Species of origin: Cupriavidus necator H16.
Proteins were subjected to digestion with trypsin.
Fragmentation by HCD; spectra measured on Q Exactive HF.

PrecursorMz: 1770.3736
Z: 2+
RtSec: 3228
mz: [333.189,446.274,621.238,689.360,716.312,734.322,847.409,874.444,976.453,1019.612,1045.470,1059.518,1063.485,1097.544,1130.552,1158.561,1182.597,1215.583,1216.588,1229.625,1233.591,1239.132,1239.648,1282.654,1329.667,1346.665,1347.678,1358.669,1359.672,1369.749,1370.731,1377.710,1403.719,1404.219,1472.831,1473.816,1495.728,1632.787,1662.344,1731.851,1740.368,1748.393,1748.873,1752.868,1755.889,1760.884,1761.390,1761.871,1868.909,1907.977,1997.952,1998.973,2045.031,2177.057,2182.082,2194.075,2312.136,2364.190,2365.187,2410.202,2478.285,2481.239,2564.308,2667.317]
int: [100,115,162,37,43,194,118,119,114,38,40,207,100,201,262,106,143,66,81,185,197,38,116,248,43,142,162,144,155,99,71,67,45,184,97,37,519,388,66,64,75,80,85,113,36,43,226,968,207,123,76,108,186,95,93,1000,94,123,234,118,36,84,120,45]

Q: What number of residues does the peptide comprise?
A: Residue count: 32.

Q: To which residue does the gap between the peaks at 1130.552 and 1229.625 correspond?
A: The gap is 99.073, which matches valine (V), residue mass 99.068.

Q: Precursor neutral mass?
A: Applying (m/z − 1.00728) × 2 yields 3538.733 Da.

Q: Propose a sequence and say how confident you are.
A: SEMC[Carbamidomethyl]LILESLGIPVEVHHHEVAGQGQNEIGTR
P(correct): 0.85
Lower-ranked matches: SEMC[Carbamidomethyl]LILESLGIPVEHVHHEVAGQGQNEIGTR (0.15)
Two adjacent residues could be the other way round.

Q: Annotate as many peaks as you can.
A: y3 at 333.189, y4 at 446.274, b5 at 621.238, y6 at 689.360, b6-H2O at 716.312, b6 at 734.322, b7 at 847.409, y8 at 874.444, b8 at 976.453, b9-H2O at 1045.470, y10 at 1059.518, b9 at 1063.485, y20^2+ at 1097.544, y11 at 1130.552, b10-H2O at 1158.561, y22^2+ at 1182.597, b11-H2O at 1215.583, b11-H2O iso1 at 1216.588, y12 at 1229.625, b11 at 1233.591, y23^2+ at 1239.132, y24^2+ at 1282.654, b12 at 1346.665, b12 iso1 at 1347.678, y13 at 1358.669, y13 iso1 at 1359.672, y26^2+ at 1403.719, y14 at 1495.728, y15 at 1632.787, y30^2+ at 1662.344, precursor-H2O^2+ at 1761.390, precursor-NH3^2+ at 1761.871, y17 at 1868.909, b17 at 1907.977, y18 at 1997.952, b18 at 2045.031, y20-NH3 at 2177.057, b19 at 2182.082, y20 at 2194.075, y22 at 2364.190, y22 iso1 at 2365.187, b21 at 2410.202, b22 at 2481.239, y24 at 2564.308

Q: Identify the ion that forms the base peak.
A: The m/z 2194.075 peak is y20, meaning the last 20 residues (PVEVHHHEVAGQGQNEIGTR), charge 1+.